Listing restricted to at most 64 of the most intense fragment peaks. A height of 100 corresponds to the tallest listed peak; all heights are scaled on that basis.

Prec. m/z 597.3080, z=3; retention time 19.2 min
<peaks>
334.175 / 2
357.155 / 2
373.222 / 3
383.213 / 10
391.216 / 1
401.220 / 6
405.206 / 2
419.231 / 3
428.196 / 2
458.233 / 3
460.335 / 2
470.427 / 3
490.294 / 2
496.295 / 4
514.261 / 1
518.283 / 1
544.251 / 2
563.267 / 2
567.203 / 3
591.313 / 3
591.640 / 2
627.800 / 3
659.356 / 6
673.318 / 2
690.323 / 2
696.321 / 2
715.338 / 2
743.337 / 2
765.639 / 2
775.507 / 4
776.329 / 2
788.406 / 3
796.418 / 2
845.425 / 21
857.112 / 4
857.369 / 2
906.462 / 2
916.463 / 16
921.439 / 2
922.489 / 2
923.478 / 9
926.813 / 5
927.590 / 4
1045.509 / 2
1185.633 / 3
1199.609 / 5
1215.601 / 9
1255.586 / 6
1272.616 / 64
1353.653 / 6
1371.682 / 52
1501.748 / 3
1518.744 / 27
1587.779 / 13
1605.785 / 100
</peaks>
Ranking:
* AISFVGGNQAGEYIHAR [0.99]
Modifications: none | Backbone bonds with an ion: 11 of 16 | Measured neutral mass: 1788.902 Da | Order not fixed by the main ion series: A1-I2, G7-Q9, H15-R17
Annotated peaks: 383.213 y3, 496.295 y4, 659.356 y5, 788.406 y6, 845.425 y7, 916.463 y8, 1215.601 y11, 1272.616 y12, 1371.682 y13, 1518.744 y14, 1605.785 y15, 419.231 b4, 514.261 y9-NH3^2, 1255.586 y12-NH3, 627.800 y12-H2O^2, 1353.653 y13-H2O, 1501.748 y14-NH3, 1587.779 y15-H2O, 401.220 b4-H2O, 591.640 prec-NH3^3, 334.175 int(SFV)

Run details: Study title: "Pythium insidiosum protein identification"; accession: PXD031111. The analysed material came from Pythium sp. PV So7. Experimental condition: strain: Pi-S; material: cell-free culture filtrate; medium: Sabouraud dextrose broth; time: 7 days; treatment: 37 °C (body temperature). The proteins were cleaved with trypsin. Tandem mass spectra were obtained on Bruker Daltonics micrOTOF series.